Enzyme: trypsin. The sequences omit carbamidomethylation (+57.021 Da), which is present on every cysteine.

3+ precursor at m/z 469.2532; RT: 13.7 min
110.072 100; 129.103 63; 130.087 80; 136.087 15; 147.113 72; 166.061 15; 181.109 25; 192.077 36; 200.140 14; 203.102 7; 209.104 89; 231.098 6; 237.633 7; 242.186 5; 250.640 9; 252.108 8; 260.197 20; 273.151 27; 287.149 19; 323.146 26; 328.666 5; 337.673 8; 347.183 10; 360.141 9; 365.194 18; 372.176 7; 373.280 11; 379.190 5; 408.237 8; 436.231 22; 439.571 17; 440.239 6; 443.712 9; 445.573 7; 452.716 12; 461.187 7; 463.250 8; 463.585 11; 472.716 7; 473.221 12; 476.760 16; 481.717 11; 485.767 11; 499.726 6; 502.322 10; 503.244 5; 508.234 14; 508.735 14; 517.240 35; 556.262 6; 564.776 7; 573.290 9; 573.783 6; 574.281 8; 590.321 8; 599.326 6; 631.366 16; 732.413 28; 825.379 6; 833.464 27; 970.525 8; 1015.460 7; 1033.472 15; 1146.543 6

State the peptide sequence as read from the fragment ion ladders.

The precursor is at m/z 469.2532, its charge is 3+, and its neutral mass is 1404.738 Da.

Reading the y ions from the C-terminus, with water plus a proton (19.018) as the start:
y1 147.113: +128.095 = K
y2 260.197: +113.084 = L/I
y3 373.280: +113.083 = L/I
y4 502.322: +129.042 = E
y5 631.366: +129.044 = E
y6 732.413: +101.047 = T
y7 833.464: +101.051 = T
y8 970.525: +137.061 = H
MH+ minus the last y ion: 435.22 = a gap of unknown composition

Start at 1.007 (a proton) and follow the b series from the N-terminus:
b2 209.104: +208.097 = a gap, perhaps A + H
b3 323.146: +114.042 = N
b4 436.231: +113.085 = L/I
b5 573.290: +137.059 = H
b? 1033.472: +460.182 = a gap of unknown composition
b? 1146.543: +113.071 = L/I
MH+ - H2O - last b ion: 241.19 = a gap, perhaps K + L/I

Result: [gap 208.097]NLHTTEELLK, incomplete where a mass is shown. I and L are not distinguished.

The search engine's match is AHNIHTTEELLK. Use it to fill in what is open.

208.097: AH, 208.096 by calculation
Peptide mass: 1404.736 Da (calculated).

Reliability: high
Fragment matches:
* 110.072 = H immonium
* 129.103 = y1-H2O
* 130.087 = y1-NH3
* 147.113 = y1
* 181.109 = a2
* 203.102 = internal TT
* 209.104 = b2
* 231.098 = internal TE
* 242.186 = y2-H2O
* 252.108 = internal HN
* 260.197 = y2
* 287.149 = b5²⁺
* 323.146 = b3
* 328.666 = b6-H2O²⁺
* 337.673 = b6²⁺
* 360.141 = internal TEE
* 365.194 = internal HNI
* 372.176 = internal EEL
* 373.280 = y3
* 379.190 = b7-H2O²⁺
* 408.237 = a4
* 436.231 = b4
* 443.712 = b8-H2O²⁺
* 445.573 = y11³⁺
* 452.716 = b8²⁺
* 461.187 = internal TTEE
* 463.250 = parent-H2O³⁺
* 463.585 = parent-H2O³⁺+i
* 473.221 = internal TEEL
* 476.760 = y8-H2O²⁺
* 485.767 = y8²⁺
* 502.322 = y4
* 508.234 = b9-H2O²⁺
* 508.735 = b9-H2O²⁺+i
* 517.240 = b9²⁺
* 556.262 = b5-NH3
* 564.776 = b10-H2O²⁺
* 573.290 = b5
* 573.783 = b10²⁺
* 590.321 = y10-H2O²⁺
* 599.326 = y10²⁺
* 631.366 = y5
* 732.413 = y6
* 833.464 = y7
* 970.525 = y8
* 1015.460 = b9-H2O
* 1033.472 = b9
* 1146.543 = b10